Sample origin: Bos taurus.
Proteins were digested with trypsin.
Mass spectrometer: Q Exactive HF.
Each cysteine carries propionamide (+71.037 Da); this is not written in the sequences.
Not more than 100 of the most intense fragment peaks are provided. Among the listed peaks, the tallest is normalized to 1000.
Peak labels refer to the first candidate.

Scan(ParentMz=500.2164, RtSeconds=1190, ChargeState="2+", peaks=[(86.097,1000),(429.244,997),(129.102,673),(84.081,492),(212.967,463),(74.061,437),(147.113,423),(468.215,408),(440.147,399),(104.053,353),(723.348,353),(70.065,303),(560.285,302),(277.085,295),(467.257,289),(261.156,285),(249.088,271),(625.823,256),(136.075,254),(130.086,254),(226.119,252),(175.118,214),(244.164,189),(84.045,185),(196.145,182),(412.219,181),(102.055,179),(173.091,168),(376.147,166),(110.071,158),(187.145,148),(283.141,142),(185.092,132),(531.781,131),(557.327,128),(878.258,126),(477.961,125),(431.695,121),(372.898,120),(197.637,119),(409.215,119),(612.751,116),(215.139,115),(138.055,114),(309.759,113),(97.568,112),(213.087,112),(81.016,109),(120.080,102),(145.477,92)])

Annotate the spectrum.
70.07 is P immonium; 84.05 is E-18 immonium; 84.08 is K-17 immonium; 102.06 is E immonium; 104.05 is M immonium; 129.10 is y1-18; 130.09 is y1-17; 136.08 is Y immonium; 147.11 is y1; 213.09 is b2-64; 249.09 is a2; 261.16 is y2; 277.09 is b2; 283.14 is internal-PAN; 376.15 is b3-64; 412.22 is y4-17; 429.24 is y4; 440.15 is b3; 468.22 is parent-64^2; 560.29 is y5; 723.35 is y6

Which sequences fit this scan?
1. M[+15.9949]EYMPANK: 99%

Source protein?
Solute carrier family 15 member 2 (SLC15A2, A0AAA9RUG7), residues 598 to 605.

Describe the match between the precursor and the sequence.
Referenced to the computed m/z of 500.2173, the error is -1.9 ppm.